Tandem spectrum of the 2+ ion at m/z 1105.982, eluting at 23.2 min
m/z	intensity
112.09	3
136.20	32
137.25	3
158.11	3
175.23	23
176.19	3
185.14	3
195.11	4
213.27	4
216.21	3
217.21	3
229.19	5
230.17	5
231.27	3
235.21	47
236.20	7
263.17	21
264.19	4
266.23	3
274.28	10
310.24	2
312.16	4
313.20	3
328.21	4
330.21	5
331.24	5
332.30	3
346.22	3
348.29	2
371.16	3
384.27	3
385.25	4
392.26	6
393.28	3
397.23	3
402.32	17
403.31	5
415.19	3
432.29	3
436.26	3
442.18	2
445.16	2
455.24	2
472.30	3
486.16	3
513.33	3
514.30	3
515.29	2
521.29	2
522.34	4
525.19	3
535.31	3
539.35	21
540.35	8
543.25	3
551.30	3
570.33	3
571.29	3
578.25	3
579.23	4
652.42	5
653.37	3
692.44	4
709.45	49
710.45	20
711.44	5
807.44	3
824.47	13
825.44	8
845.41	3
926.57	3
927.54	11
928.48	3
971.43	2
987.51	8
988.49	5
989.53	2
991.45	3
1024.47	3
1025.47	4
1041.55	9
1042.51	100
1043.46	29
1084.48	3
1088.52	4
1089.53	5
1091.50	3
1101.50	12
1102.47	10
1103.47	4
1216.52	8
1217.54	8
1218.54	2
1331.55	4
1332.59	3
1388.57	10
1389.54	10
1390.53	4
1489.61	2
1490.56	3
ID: YVETDNTGDDNYDGLHQVR (confident, 99%)
Modifications: none | Intensity explained: 48% | Taxon: Escherichia coli | Stretches of unproven order: T4-N6
Fragment assignments: {"y1-NH3": 158.11, "y1": 175.23, "a2": 235.21, "b2": 263.17, "y2": 274.28, "y3-H2O": 384.27, "y3-NH3": 385.25, "b3": 392.26, "y3": 402.32, "y3 isotope": 403.31, "y4-H2O": 521.29, "y4-NH3": 522.34, "y4": 539.35, "y4 isotope": 540.35, "y9^2+": 551.30, "y5": 652.42, "y5 isotope": 653.37, "y6-NH3": 692.44, "y6": 709.45, "y6 isotope": 710.45, "y7-NH3": 807.44, "y7": 824.47, "y7 isotope": 825.44, "y8": 987.51, "y8 isotope": 988.49, "y18^2+": 1024.47, "y9": 1101.50, "y9 isotope": 1102.47, "y10": 1216.52, "y11": 1331.55, "y11 isotope": 1332.59, "y12": 1388.57, "y12 isotope": 1389.54, "y13": 1489.61}

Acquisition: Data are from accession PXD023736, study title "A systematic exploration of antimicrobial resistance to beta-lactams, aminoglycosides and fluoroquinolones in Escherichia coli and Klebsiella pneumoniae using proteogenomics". The sample derives from Escherichia coli. Conditions of this sample: material: cell pellet; medium: Mueller-Hinton II broth; time: overnight culture. Protease used: trypsin. Fragmentation was carried out by HCD, with Orbitrap Fusion Lumos as the instrument. Fragment masses are of low resolution, good to about 0.5 m/z.